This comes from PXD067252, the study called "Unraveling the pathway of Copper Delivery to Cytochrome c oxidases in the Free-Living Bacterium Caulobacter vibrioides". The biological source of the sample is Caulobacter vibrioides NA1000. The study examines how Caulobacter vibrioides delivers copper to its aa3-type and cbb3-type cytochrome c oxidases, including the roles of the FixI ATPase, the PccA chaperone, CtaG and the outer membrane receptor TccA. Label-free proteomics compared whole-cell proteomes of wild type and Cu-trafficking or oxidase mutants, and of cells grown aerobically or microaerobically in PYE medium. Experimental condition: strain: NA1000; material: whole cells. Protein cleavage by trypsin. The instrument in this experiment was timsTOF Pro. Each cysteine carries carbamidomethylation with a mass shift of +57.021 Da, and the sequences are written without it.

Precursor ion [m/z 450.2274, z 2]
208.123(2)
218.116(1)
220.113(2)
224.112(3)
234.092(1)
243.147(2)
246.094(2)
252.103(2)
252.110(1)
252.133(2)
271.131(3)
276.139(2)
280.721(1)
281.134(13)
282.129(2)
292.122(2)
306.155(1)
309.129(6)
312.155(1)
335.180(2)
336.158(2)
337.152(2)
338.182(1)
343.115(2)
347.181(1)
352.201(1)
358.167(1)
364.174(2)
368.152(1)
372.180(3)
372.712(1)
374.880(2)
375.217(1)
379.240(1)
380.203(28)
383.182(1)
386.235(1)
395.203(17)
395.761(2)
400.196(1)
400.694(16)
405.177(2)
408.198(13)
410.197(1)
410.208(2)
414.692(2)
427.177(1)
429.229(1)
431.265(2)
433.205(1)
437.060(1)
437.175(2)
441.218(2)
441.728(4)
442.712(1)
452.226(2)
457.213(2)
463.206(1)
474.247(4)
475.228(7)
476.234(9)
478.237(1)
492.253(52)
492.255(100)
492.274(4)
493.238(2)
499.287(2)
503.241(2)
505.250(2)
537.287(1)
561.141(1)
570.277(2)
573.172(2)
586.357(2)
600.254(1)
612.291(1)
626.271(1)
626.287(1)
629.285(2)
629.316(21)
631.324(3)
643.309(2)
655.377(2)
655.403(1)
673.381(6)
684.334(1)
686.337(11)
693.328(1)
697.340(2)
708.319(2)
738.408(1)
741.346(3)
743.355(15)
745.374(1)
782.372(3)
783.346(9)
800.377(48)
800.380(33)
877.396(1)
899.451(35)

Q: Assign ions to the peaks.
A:
ion	m/z
y2	338.182
y3	395.203
y4	492.255
y5	629.316
y6	686.337
y7	743.355
y7 2+	372.180
y8	800.380
y8 2+	400.694
b5	408.198
b6	505.250
y4-H2O	474.247
y4-NH3	475.228
y5-NH3	612.291
y8-NH3	783.346
a5	380.203
prec-H2O 2+	441.218
prec	899.451
GGH internal	252.110
GGGH internal	309.129

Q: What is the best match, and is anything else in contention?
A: VGGGHPGYR, 0.99

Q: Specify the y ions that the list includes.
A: y2, y3, y4, y5, y6, y7 and y8.